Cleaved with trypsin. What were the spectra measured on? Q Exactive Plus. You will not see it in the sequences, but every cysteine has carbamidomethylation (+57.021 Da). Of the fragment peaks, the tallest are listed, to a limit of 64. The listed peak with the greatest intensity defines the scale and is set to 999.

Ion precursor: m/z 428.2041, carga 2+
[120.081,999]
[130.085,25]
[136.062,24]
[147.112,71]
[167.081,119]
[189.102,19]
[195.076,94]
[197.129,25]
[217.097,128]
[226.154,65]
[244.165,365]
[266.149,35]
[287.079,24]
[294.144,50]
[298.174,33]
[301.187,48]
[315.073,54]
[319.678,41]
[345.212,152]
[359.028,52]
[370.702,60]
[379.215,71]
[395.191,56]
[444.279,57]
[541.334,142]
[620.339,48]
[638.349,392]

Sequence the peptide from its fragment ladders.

Precursor (2+) at m/z 428.2041: neutral mass 854.394 Da.

y series, reading in from the C-terminus, initial value water plus a proton (19.018):
y1 147.112: +128.094 = K
y2 244.165: +97.053 = P
y3 345.212: +101.047 = T
y4 444.279: +99.067 = V
y5 541.334: +97.055 = P
MH+ minus the last y ion: 314.07 = a gap, left open

The steps fix <314.07>PVTPK, where a mass stands for residues that they leave open.

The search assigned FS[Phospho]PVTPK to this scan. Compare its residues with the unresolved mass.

- FS[Phospho]: calculated 314.067, observed 314.07
Calculated mass 854.394 Da; observed 854.394 Da.

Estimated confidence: 99%
Peak assignments:
- 120.081: imm F
- 244.165: y2
- 345.212: y3
- 541.334: y5
- 217.097: b2-H3PO4
- 147.112: y1
- 379.215: precursor-H3PO4 2+
- 226.154: y2-H2O
- 444.279: y4
- 315.073: b2
- 298.174: internal-PVT
- 197.129: internal-PV
- 130.085: y1-NH3
- 287.079: a2